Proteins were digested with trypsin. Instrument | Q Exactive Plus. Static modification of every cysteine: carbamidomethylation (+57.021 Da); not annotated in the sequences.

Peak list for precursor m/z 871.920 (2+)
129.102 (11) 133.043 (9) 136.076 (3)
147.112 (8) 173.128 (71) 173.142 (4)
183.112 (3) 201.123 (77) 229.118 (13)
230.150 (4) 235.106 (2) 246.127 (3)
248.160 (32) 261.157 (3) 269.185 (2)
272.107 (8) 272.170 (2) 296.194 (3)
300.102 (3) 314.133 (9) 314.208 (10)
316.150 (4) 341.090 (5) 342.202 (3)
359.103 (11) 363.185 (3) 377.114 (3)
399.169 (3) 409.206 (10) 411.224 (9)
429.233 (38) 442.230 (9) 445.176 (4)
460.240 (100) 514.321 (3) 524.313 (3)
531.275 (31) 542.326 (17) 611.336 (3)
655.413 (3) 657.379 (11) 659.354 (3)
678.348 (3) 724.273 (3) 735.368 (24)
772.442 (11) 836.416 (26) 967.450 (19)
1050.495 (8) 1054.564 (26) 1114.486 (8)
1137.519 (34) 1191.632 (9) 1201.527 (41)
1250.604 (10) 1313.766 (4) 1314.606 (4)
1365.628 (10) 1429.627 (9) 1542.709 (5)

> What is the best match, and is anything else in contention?
SILDISM[Oxidation]MTGFAPDTK 98%

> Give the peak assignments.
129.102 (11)[y1-H2O] 133.043 (9)[none] 136.076 (3)[none]
147.112 (8)[y1] 173.128 (71)[a2] 173.142 (4)[none]
183.112 (3)[b2-H2O] 201.123 (77)[b2] 229.118 (13)[int LD]
230.150 (4)[y2-H2O] 235.106 (2)[none] 246.127 (3)[none]
248.160 (32)[y2] 261.157 (3)[none] 269.185 (2)[none]
272.107 (8)[none] 272.170 (2)[none] 296.194 (3)[b3-H2O]
300.102 (3)[none] 314.133 (9)[int PDT] 314.208 (10)[b3]
316.150 (4)[int DIS] 341.090 (5)[none] 342.202 (3)[int ILD]
359.103 (11)[none] 363.185 (3)[y3] 377.114 (3)[none]
399.169 (3)[none] 409.206 (10)[none] 411.224 (9)[b4-H2O]
429.233 (38)[b4] 442.230 (9)[y4-H2O] 445.176 (4)[none]
460.240 (100)[y4] 514.321 (3)[a5] 524.313 (3)[b5-H2O]
531.275 (31)[y5] 542.326 (17)[b5] 611.336 (3)[b6-H2O]
655.413 (3)[none] 657.379 (11)[none] 659.354 (3)[none]
678.348 (3)[y6] 724.273 (3)[none] 735.368 (24)[y7]
772.442 (11)[none] 836.416 (26)[y8] 967.450 (19)[y9]
1050.495 (8)[y10-CH4SO] 1054.564 (26)[none] 1114.486 (8)[y10]
1137.519 (34)[y11-CH4SO] 1191.632 (9)[none] 1201.527 (41)[y11]
1250.604 (10)[y12-CH4SO] 1313.766 (4)[none] 1314.606 (4)[y12]
1365.628 (10)[y13-CH4SO] 1429.627 (9)[y13] 1542.709 (5)[y14]

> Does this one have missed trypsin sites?
There are none.

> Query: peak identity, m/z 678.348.
Peak m/z 678.348 -> y6: the last 6 residues (FAPDTK), charge 1+.

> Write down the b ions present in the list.
b2, b3, b4 and b5.

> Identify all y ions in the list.
y1, y2, y3, y4, y5, y6, y7, y8, y9, y10, y11, y12, y13 and y14.